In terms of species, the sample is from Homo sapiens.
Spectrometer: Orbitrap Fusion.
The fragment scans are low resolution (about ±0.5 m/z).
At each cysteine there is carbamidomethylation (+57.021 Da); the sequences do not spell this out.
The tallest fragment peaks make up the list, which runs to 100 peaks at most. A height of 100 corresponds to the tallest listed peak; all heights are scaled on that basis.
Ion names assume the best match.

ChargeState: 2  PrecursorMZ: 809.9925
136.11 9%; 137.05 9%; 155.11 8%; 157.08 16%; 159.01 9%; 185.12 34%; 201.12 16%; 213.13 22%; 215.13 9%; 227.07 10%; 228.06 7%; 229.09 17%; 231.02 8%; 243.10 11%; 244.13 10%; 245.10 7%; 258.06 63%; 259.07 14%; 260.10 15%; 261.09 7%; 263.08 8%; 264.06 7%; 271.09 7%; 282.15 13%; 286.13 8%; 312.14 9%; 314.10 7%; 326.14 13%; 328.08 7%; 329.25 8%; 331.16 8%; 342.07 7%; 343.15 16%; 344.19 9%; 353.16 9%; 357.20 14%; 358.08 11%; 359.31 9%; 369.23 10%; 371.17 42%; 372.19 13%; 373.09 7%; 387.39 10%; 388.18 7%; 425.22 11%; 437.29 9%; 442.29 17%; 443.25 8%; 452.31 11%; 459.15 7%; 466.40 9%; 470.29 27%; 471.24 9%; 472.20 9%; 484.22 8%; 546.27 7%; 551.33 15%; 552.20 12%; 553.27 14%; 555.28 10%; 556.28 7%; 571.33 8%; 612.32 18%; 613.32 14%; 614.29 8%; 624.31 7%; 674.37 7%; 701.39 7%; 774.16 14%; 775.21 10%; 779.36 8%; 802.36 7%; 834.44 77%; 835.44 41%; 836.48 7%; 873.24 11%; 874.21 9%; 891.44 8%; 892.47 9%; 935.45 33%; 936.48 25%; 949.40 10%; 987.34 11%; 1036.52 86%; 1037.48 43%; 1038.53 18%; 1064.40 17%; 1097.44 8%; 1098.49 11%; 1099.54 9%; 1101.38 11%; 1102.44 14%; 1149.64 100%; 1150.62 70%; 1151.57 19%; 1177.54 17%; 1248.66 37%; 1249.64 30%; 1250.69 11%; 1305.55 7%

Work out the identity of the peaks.
185.12 [y1 +R[Label:13C(6)15N(4)]]; 282.15 [y2 +P]; 553.27 [y5 +SLA]; 624.31 [y6 +A]; 834.44 [y8 +PL]; 935.45 [y9 +T]; 1036.52 [y10 +T]; 1149.64 [y11 +L]; 1248.66 [y12 +V]; 258.06 [b3 +SGL]; 371.17 [b4 +L]; 470.29 [b5 +V]; 452.31 [b5-H2O]; 343.15 [a4]; 442.29 [a5]; 555.28 [a6]; 353.16 [y3 or b4-H2O]; 372.19 [b4 13C]; 471.24 [b5 13C]; 835.44 [y8 13C]; 936.48 [y9 13C]; 1037.48 [y10 13C]; 1150.62 [y11 13C]; 1249.64 [y12 13C]

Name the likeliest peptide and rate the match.
SGLLVLTTPLASLAPR[Label:13C(6)15N(4)] - 99%

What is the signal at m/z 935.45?
For m/z 935.45, the assignment is y9: the last 9 residues (TPLASLAPR), charge 1+.

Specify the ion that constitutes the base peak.
mz=1149.64; ion=y11; description=the last 11 residues (LTTPLASLAPR), charge 1+

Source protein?
Bifunctional coenzyme A synthase (COASY, Q13057), residues 6 to 21.